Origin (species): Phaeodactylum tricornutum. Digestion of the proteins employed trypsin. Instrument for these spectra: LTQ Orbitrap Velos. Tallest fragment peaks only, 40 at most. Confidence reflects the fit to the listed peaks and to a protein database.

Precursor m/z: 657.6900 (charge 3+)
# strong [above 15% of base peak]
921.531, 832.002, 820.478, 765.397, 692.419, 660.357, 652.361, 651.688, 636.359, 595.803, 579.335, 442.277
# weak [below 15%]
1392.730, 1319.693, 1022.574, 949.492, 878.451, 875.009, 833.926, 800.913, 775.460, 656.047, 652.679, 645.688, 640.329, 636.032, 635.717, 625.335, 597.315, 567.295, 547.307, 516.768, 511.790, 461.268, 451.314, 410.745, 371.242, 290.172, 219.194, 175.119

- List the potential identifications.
  [+304.2054]-M[+15.9949]SLPEATTGALHAPVR - 0.99

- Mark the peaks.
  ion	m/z
y1	175.119
y5^2	290.172
y3	371.242
y8^2	410.745
y4	442.277
y9^2	461.268
y10^2	511.790
y11^2	547.307
y5	579.335
precursor-CH4SO^3	636.359
precursor-H2O^3	651.688
b3	652.361
y13^2	660.357
y6	692.419
b12^2	765.397
b13^2	800.913
y8	820.478
b5	878.451
y9	921.531
b6	949.492
y10	1022.574
y13	1319.693
b11	1392.730

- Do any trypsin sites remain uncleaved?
  There are none.

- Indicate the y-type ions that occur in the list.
  y1, y3, y4, y5, y6, y8, y9, y10, y11 and y13.